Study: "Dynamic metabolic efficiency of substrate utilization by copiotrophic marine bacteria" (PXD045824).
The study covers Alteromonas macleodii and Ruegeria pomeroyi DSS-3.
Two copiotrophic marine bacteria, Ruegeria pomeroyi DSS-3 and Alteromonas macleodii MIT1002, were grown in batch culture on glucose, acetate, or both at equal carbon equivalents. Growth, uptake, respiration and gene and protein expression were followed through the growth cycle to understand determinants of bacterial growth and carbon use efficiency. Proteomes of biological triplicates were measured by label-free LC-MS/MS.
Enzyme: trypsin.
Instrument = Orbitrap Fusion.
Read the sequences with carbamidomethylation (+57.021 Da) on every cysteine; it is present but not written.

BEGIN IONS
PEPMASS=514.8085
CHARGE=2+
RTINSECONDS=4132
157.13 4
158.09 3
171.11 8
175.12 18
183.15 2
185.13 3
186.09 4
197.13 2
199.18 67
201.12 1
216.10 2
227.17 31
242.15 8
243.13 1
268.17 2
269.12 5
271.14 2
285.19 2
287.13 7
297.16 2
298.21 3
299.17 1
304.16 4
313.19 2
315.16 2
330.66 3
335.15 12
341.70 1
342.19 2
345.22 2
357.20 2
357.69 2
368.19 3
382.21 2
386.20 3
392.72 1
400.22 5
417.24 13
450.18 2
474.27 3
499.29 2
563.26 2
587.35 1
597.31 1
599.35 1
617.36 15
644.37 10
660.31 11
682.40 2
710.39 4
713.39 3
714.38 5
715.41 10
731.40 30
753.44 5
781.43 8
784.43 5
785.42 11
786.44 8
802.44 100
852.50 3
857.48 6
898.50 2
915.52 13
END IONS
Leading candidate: LLANTVIER (99%)
Modifications: none | Share of listed intensity explained: 73% | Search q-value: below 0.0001 | Protein match: Phosphoribosylformylglycinamidine synthase subunit PurS (purS, Q5LS80) | Species: Ruegeria pomeroyi | Stretches of unproven order: T5-V6
Explained peaks: y1 at 175.12, y2 at 304.16, y3 at 417.24, y5 at 617.36, y6 at 731.40, y7 at 802.44, y8 at 915.52, b2 at 227.17, b3 at 298.21, y1-NH3 at 158.09, y2-NH3 at 287.13, y3-NH3 at 400.22, y4-NH3 at 499.29, y5-H2O at 599.35, y6-H2O at 713.39, y6-NH3 at 714.38, y6-H2O 2+ at 357.20, y6-NH3 2+ at 357.69, y7-H2O at 784.43, y7-NH3 at 785.42, y7-H2O 2+ at 392.72, y8-NH3 at 898.50, a2 at 199.18, LA-CO internal at 157.13, LA internal at 185.13, AN internal at 186.09, TV internal at 201.12, NT internal at 216.10, IE internal at 243.13, NTV-H2O internal at 297.16, LAN internal at 299.17, NTV internal at 315.16, ANTV internal at 386.20